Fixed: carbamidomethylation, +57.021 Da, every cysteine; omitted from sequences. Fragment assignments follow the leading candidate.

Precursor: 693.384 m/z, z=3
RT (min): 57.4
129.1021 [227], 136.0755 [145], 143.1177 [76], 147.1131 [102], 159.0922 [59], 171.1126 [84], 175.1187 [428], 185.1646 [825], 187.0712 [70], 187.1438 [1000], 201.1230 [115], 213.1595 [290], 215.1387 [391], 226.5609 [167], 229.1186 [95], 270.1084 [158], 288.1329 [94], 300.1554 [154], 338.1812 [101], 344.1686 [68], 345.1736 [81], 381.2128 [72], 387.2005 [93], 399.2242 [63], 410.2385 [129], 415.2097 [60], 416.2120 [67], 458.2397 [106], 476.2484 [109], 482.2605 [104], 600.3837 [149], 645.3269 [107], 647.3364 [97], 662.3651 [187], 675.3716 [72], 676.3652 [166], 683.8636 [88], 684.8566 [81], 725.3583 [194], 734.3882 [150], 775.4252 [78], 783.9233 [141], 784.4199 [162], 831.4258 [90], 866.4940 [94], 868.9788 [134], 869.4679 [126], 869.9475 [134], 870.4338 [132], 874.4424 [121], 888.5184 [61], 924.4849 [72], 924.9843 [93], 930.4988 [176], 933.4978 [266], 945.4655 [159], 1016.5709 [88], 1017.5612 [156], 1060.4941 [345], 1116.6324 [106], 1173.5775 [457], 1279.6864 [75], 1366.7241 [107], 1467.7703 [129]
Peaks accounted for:
  147.1131 y1
  647.3364 y5
  775.4252 y6
  888.5184 y7
  1017.5612 y8
  1116.6324 y9
  1279.6864 y10
  1366.7241 y11
  683.8636 y11^2
  1467.7703 y12
  734.3882 y12^2
  783.9233 y13^2
  868.9788 y15^2
  933.4978 y16^2
  213.1595 b2
  399.2242 b4
  129.1021 y1-H2O
  924.4849 y16-H2O^2
  924.9843 y16-NH3^2
  381.2128 b4-H2O
  185.1646 a2
  300.1554 int EGI
  136.0755 imm Y
  784.4199 y13^2+i
Interpretation: LVEGIVTSYVELKKENEK [very high, 99%]
Calculated monoisotopic mass: 2077.1307 Da; Explained intensity: 37%; Bonds covered: 13 of 17; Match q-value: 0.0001; Protein: Cell division protein ZapB (Ferpe_1467, H9UDE3); Protein positions: 11-28
Likely also present: TIIDNSVYTYAK, charge 2, m/z 694.36; its peaks: b2 215.1387, y4 482.2605, y5 645.3269, y7 831.4258, y8 945.4655, y9 1060.4941, y10 1173.5775

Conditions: Organism of origin: Fervidobacterium pennivorans DSM 9078. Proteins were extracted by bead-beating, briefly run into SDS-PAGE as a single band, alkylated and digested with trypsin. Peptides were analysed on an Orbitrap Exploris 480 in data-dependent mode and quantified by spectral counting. Sample details: strain: DSM 9078; genome: CP003260. Peptides were produced with trypsin as the protease. The instrument was Orbitrap Exploris 480.